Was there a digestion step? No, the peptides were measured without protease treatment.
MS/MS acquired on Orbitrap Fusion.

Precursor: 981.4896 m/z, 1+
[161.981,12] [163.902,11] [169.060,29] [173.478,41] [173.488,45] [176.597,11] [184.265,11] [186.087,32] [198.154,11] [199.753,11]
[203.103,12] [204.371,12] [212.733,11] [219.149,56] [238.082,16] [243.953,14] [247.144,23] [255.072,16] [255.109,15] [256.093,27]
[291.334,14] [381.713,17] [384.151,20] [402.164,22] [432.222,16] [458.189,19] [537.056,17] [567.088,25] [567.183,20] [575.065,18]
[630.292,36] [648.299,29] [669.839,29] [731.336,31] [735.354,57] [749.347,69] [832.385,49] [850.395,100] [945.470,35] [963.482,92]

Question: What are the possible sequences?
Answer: FVQGSETTL (0.99)

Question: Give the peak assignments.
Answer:
mz,ion
186.09,internal-QG
203.10,internal-TT
219.15,a2
247.14,b2
402.16,internal-QGSE
432.22,b4
630.29,b6-H2O
648.30,b6
731.34,b7-H2O
735.35,y7
749.35,b7
832.39,b8-H2O
850.40,b8
963.48,p-H2O

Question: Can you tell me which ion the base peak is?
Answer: That peak, m/z 850.395, is b8: the first 8 residues (FVQGSETT), charge 1+.

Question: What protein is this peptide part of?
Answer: A-kinase anchor protein 8-like (AKAP8L, Q9ULX6), residues 6 to 14.

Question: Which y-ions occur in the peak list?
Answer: y7.

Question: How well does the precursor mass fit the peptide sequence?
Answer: Calculated m/z 981.4888 implies an error of +0.9 ppm.